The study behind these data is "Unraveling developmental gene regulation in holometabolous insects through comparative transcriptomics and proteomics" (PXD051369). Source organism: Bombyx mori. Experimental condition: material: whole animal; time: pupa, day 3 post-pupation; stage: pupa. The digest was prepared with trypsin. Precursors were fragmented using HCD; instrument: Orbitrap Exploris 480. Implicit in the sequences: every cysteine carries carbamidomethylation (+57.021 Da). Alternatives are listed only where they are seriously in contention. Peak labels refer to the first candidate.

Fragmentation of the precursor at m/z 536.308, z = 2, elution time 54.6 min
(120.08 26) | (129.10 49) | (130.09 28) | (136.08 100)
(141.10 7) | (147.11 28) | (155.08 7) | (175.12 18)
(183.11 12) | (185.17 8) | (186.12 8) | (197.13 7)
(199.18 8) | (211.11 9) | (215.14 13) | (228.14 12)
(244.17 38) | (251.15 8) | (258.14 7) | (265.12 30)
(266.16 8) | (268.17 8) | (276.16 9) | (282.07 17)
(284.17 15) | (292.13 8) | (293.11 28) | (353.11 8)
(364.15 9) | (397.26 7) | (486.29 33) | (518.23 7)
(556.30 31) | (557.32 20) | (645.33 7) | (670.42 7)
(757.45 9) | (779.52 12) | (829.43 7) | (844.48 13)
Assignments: y1-H2O (129.10), y1-NH3 (130.09), y1 (147.11), b2-NH3 (211.11), b2 (228.14), y2-H2O (258.14), y2 (276.16), y4 (486.29), y6 (670.42), y7 (757.45), y8 (844.48)
Proposed sequence: LNSSLAPIEK
Posterior probability: 99%
Bond coverage: 6 of 9; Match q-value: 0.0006; Neutral mass: 1070.601 Da; Order not shown by the fragments: L1-N2, L5-A6, P7-I8